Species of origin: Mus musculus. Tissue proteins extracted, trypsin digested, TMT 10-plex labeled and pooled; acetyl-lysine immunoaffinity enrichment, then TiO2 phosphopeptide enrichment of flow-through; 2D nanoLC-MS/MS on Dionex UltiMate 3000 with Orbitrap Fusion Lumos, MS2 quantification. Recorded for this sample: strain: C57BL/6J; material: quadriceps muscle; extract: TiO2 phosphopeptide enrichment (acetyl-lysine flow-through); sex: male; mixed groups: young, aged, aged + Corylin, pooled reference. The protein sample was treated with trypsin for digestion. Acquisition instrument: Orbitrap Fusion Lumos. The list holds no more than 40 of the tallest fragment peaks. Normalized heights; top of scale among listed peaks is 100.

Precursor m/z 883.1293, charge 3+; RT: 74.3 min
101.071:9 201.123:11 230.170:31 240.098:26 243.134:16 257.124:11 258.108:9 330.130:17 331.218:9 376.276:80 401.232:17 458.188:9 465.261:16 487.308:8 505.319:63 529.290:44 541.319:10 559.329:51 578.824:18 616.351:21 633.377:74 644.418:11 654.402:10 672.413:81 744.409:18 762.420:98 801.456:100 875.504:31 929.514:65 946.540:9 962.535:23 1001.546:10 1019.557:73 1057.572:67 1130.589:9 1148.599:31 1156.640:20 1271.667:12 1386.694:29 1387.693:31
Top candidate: [TMT6plex]-TK[Succinyl]LEQQVDDLEGSLEQEK[TMT6plex] (very likely, 90%)
Chemical formula: C107[13C]8H189N25[15N]2O43
Monoisotopic mass: 2646.3642 Da
Precursor error: +0.7 ppm
Share of listed intensity explained: 99%
Backbone bonds with an ion: 17 of 17
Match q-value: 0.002
Measured neutral mass: 2646.366 Da
Order not fixed by the main ion series: none
Peaks accounted for:
101.071 9 imm. Q
201.123 11 internal-SL
230.170 31 cleaved tag
240.098 26 internal-EQ-H2O
243.134 16 internal-LE
257.124 11 internal-QQ
258.108 9 internal-EQ
330.130 17 internal-VDD
331.218 9 b1
376.276 80 y1
401.232 17 b4^2
458.188 9 internal-QVDD
465.261 16 b5^2
487.308 8 y2-H2O
505.319 63 y2
529.290 44 b6^2
541.319 10 b2-H2O
559.329 51 b2
578.824 18 b7^2
616.351 21 y3-NH3
633.377 74 y3
644.418 11 a3
654.402 10 b3-H2O
672.413 81 b3
744.409 18 y4-H2O
762.420 98 y4
801.456 100 b4
875.504 31 y5
929.514 65 b5
946.540 9 unassigned
962.535 23 y6
1001.546 10 y7-H2O
1019.557 73 y7
1057.572 67 b6
1130.589 9 y8-H2O
1148.599 31 y8
1156.640 20 b7
1271.667 12 b8
1386.694 29 b9
1387.693 31 b9+i